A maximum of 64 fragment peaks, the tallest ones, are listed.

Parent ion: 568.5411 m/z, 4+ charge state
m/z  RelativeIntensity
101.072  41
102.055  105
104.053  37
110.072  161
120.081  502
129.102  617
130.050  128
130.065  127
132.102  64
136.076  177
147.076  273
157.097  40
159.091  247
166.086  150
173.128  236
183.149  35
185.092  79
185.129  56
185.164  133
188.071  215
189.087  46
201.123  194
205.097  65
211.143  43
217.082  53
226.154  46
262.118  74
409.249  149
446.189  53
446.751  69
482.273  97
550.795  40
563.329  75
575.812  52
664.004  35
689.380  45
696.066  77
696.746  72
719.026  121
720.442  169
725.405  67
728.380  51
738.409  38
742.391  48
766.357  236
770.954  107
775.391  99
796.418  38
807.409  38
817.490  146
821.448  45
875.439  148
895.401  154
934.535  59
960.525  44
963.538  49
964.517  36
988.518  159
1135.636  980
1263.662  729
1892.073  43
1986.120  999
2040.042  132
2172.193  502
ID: VLIRHGESAWNLENRFSGW (prob. 90%)
Modifications: none | Formula: C103H151N31O28 | Mass error: +0.4 ppm | Matched intensity: 26% | Bonds covered: 7 of 18 | From protein: Phosphoglycerate mutase 1 (Pgam1, Q9DBJ1) | Protein positions: 7-25 | Taxon: Mus musculus | Precursor neutral mass: 2270.135 Da
Assigned peaks:
- E immonium, 102.055
- H immonium, 110.072
- F immonium, 120.081
- W immonium, 159.091
- a2, 185.164
- y1, 205.097
- y2, 262.118
- b8 2+, 446.751
- b9 2+, 482.273
- y6, 766.357
- y7, 895.401
- b9, 963.538
- b11, 1263.662

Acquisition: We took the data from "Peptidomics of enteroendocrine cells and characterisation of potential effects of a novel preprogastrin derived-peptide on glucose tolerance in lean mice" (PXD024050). This one is from Mus musculus. Protease: none. Spectra from Q Exactive.